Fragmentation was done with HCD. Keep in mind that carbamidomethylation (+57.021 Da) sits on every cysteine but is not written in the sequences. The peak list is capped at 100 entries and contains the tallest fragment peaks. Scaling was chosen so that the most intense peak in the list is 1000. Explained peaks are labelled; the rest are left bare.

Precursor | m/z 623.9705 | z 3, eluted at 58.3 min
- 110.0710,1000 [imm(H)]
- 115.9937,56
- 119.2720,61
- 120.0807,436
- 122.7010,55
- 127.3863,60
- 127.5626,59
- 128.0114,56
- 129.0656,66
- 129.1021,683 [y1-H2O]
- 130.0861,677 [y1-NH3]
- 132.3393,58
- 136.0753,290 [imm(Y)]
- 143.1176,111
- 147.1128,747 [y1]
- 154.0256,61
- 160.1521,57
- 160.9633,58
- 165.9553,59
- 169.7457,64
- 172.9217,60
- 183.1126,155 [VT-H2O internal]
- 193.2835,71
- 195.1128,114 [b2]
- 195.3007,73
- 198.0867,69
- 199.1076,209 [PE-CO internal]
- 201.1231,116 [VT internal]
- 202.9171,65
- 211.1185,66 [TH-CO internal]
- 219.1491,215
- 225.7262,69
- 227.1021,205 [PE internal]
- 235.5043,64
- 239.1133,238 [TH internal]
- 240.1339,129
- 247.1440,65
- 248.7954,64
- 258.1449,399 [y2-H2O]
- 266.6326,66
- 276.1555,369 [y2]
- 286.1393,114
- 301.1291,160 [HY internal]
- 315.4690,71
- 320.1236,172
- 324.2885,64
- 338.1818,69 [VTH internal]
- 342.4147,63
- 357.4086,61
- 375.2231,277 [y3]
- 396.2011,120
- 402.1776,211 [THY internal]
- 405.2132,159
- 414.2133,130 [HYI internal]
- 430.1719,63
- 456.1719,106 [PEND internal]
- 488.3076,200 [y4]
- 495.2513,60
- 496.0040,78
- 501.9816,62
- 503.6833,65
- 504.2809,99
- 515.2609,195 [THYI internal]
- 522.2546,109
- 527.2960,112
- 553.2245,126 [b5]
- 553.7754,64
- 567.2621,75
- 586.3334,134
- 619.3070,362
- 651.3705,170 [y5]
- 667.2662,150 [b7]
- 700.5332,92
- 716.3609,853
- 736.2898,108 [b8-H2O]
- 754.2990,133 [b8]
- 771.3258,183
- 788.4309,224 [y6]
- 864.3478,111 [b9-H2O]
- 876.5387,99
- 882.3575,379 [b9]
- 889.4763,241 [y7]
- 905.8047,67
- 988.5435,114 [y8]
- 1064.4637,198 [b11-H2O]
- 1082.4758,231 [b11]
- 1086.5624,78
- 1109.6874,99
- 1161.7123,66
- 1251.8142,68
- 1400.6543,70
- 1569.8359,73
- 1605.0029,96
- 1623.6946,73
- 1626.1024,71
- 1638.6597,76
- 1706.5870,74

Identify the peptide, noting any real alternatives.
PPENDGGSQVTHYIVEK
Assignment confidence: 0.99

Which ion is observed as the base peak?
m/z 110.0710 = imm(H); the immonium ion of histidine.

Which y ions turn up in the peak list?
y1, y2, y3, y4, y5, y6, y7 and y8.